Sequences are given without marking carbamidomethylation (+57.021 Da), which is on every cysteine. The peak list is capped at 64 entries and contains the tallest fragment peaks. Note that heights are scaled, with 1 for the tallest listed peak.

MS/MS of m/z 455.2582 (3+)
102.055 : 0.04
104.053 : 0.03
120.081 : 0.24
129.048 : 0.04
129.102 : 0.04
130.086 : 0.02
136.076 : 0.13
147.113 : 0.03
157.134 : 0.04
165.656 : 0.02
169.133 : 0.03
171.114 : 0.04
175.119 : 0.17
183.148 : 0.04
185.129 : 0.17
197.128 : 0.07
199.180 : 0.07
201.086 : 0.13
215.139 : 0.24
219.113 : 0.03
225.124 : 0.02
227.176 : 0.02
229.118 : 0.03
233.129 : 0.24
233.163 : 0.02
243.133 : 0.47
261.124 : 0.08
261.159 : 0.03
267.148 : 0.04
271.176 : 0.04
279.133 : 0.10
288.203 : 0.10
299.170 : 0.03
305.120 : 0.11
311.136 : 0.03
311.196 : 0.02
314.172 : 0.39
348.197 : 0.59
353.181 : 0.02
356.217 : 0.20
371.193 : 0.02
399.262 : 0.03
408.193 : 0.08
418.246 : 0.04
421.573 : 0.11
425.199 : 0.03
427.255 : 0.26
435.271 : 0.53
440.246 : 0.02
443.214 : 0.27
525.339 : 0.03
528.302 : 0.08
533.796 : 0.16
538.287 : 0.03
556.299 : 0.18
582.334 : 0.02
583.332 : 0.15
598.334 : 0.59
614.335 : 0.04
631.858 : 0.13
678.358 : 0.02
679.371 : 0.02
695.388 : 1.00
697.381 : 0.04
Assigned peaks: immonium E at 102.055, immonium F at 120.081, immonium Y at 136.076, IA-CO internal at 157.134, y1 at 175.119, IA internal at 185.129, AE internal at 201.086, a2 at 215.139, b2-H2O at 225.124, PY-CO internal at 233.129, FI-CO internal at 233.163, b2 at 243.133, PY internal at 261.124, FI internal at 261.159, y2-NH3 at 271.176, y2 at 288.203, EIA internal at 314.172, y5^2 at 348.197, b3 at 356.217, a4 at 399.262, PYF internal at 408.193, y3-NH3 at 418.246, b4 at 427.255, y3 at 435.271, EIAE internal at 443.214, a5 at 528.302, b5-H2O at 538.287, b5 at 556.299, y4 at 598.334, y5-NH3 at 678.358, y5 at 695.388
Best hit: LEIAEIPYFIR
Certainty: very high
Modified residues: none
Theoretical neutral mass: 1362.7547 Da
Mass error: -1.4 ppm
Share of listed intensity explained: 80%
Protein: Obscurin (PSYICH_LOCUS8494, A0A9P0GFX6)
Organism: Psylliodes chrysocephalus
Precursor neutral mass: 1362.753 Da
Residues the ladder does not order: L1-E2

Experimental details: Organism: Psylliodes chrysocephalus. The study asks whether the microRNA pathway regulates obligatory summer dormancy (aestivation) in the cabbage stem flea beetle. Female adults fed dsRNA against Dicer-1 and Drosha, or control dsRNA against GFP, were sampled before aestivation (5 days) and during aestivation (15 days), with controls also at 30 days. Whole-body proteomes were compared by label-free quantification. Conditions of this sample: material: whole body, adult females (pool of 4). Protease: trypsin. Acquisition: HCD on Q Exactive.